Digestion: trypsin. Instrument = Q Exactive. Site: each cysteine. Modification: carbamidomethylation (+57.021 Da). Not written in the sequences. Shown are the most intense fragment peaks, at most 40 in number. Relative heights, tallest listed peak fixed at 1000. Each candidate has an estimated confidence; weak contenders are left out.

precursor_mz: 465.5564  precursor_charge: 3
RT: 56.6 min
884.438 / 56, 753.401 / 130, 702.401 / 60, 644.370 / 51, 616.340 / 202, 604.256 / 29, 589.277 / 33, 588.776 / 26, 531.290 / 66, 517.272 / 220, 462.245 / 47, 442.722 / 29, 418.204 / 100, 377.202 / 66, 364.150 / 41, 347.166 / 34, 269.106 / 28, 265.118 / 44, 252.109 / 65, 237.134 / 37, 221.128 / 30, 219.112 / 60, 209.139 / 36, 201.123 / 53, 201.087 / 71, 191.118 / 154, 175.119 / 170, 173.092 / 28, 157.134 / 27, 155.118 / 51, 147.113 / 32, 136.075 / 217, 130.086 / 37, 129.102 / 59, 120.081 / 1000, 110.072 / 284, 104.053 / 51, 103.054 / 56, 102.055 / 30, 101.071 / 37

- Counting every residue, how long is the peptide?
  Peptide length = 12 residues.

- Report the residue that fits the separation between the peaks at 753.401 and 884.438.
  Gap: 131.037 | Match: methionine (M) | Residue mass: 131.040

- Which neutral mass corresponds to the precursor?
  Using (m/z − 1.00728) × 3, the mass is 1393.647 Da.

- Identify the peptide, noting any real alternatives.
  FAEYMHVVAGDR
Confidence: secure

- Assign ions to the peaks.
  y1 at 175.119; y3 at 347.166; y4 at 418.204; y5 at 517.272; y6 at 616.340; y7 at 753.401; y7++ at 377.202; y8 at 884.438; y8++ at 442.722; y10++ at 588.776; b2 at 219.112; a2 at 191.118; internal AE-CO at 173.092; internal AE at 201.087; internal HV-CO at 209.139; internal HV at 237.134; internal MH at 269.106; internal AEY at 364.150; imm E at 102.055; imm M at 104.053; imm H at 110.072; imm F at 120.081; imm Y at 136.075; y10++ 13C at 589.277

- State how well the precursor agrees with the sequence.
  Referenced to the computed m/z of 465.5556, the error is +1.8 ppm.